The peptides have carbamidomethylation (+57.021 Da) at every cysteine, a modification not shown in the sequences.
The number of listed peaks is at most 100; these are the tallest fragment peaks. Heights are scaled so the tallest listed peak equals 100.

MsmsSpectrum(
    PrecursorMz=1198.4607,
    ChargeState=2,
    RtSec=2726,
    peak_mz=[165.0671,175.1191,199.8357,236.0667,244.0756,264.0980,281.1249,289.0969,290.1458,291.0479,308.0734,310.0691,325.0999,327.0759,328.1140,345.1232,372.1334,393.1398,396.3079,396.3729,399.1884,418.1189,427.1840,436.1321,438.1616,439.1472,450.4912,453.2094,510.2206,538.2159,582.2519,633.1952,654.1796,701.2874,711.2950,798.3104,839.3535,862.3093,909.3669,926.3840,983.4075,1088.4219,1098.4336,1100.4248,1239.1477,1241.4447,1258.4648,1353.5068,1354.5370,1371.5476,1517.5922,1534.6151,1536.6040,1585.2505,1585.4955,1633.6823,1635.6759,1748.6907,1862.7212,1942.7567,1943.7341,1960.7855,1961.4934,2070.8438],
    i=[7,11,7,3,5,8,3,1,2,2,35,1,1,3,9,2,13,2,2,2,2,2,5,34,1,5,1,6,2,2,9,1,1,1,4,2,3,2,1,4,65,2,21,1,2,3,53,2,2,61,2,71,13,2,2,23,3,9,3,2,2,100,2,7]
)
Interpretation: M[+15.9949]CQPDDVYLCDGSQEEYDR (0.99)
PTMs: oxidation on M1
Chemical formula: C96H142N26O40S3
Intensity explained: 84%
Cleavages seen: 15 of 18
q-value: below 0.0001
From protein: Phosphoenolpyruvate carboxykinase [GTP] (pckG, A0A0B7H049)
Position in protein: 21-39
Observed mass: 2394.907 Da
Order not shown by the fragments: M1-C2, P4-D6
Interpreted peaks: 1960.7855 = y16; 1534.6151 = y12; 983.4075 = y8; 1371.5476 = y11; 1258.4648 = y10; 308.0734 = b2; 436.1321 = b3; 1633.6823 = y13; 1098.4336 = y9; 372.1334 = b3-64; 175.1191 = y1; 328.1140 = int(PDD); 582.2519 = y4; 2070.8438 = y17-18; 453.2094 = y3; 244.0756 = b2-64; 427.1840 = int(PDDV); 711.2950 = y5; 926.3840 = y7; 1241.4447 = y10-17; 839.3535 = y6; 1517.5922 = y12-17; 290.1458 = y2; 798.3104 = b7-64; 418.1189 = b3-18; 862.3093 = b7; 909.3669 = y7-17; 289.0969 = int(CQ)

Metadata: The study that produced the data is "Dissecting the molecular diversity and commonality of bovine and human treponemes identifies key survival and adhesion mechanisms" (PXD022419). Recorded for this sample: organism: Treponema phagedenis; material: cell pellet. Digestion of the proteins employed trypsin. Data were collected on Q Exactive.